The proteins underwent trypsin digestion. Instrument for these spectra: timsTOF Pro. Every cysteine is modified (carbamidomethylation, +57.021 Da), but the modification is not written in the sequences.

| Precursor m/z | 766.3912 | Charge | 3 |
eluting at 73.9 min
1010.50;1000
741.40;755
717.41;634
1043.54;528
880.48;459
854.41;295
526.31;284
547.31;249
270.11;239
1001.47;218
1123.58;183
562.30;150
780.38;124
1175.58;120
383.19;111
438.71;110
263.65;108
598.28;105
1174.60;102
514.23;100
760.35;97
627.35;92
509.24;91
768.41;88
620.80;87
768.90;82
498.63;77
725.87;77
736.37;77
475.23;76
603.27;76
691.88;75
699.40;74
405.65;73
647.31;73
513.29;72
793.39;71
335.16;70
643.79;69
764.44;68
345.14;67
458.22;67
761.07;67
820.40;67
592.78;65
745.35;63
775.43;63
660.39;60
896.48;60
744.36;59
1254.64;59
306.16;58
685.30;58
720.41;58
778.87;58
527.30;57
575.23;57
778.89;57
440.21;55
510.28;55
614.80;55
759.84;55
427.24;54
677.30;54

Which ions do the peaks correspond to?
547.31 y5+; 660.39 y6+; 717.41 y7+; 880.48 y8+; 1043.54 y9+; 778.89 y14++; 427.24 b4+; 526.31 b5+; 627.35 b6+; 741.40 b7+; 1010.50 b10+; 1123.58 b11+; 562.30 b11++; 1254.64 b12+; 699.40 y7-H2O+; 270.11 internal PGD; 383.19 internal PGDL; 677.30 internal PGDLMY

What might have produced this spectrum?
RGNVVTNPGDLMYYGIDATIK
ID confidence: 99%

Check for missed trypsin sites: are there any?
No cut occurred after R1, so the count is 1.